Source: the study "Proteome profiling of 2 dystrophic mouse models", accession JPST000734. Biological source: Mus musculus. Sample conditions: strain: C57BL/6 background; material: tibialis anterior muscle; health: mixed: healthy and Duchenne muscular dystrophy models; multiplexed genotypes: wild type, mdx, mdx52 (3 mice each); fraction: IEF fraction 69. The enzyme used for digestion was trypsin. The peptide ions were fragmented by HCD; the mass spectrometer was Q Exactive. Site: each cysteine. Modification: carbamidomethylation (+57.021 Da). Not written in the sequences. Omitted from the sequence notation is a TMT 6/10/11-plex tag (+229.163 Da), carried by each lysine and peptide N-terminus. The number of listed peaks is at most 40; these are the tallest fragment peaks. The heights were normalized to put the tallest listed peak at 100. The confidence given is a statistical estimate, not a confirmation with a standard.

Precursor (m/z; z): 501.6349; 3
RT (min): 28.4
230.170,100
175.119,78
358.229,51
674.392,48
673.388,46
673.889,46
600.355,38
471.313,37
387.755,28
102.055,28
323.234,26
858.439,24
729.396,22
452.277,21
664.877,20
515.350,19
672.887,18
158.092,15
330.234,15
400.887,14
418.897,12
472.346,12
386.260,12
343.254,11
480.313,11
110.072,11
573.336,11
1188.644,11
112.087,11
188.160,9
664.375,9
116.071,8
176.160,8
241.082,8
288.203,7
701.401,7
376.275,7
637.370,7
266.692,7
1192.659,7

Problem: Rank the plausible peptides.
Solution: IQEEEIKR
Reliability: firm, 99%
Other contenders: none

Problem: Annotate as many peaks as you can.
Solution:
* 102.055 = imm. E
* 112.087 = imm. R-NH3
* 158.092 = y1-NH3
* 175.119 = y1
* 230.170 = intact tag
* 266.692 = y2++
* 323.234 = y3++
* 343.254 = b1
* 387.755 = y4++
* 452.277 = y5++
* 471.313 = b2
* 515.350 = y2-NH3
* 600.355 = b3
* 701.401 = a4
* 729.396 = b4
* 858.439 = b5

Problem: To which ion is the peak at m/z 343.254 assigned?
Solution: m/z 343.254 is identified as b1, representing the first residue (I), charge 1+.

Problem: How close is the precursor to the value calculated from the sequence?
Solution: Calculated m/z: 501.6363; error: -2.7 ppm.